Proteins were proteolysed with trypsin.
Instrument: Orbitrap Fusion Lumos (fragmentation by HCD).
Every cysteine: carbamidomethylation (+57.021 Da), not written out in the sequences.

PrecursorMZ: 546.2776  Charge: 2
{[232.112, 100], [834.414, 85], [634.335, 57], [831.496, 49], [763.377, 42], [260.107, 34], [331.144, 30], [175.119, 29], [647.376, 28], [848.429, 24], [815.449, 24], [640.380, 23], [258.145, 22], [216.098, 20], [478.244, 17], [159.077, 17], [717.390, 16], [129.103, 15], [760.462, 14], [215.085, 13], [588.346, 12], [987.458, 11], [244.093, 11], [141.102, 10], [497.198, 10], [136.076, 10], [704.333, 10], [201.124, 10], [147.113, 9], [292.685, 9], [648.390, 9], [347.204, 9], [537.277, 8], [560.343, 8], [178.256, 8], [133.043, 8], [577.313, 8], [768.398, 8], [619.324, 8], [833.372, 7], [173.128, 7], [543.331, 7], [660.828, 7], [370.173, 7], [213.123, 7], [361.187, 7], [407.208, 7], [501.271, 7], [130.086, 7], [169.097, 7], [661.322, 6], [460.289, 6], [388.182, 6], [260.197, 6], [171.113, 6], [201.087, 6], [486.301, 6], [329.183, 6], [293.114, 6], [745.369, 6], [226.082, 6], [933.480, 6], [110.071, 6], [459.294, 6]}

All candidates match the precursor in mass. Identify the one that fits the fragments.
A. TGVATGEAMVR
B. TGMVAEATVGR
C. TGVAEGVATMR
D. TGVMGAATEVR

(C)
Counting the matched b and y ions gives 7 for A, 3 for B, 11 for C and 5 for D.

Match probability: 0.99
Fragment assignments: 159.08: b2; 175.12: y1; 258.15: b3; 329.18: b4; 407.21: y3; 478.24: y4; 537.28: p-H2O++; 577.31: y5; 634.34: y6; 745.37: y7-H2O; 763.38: y7; 834.41: y8; 933.48: y9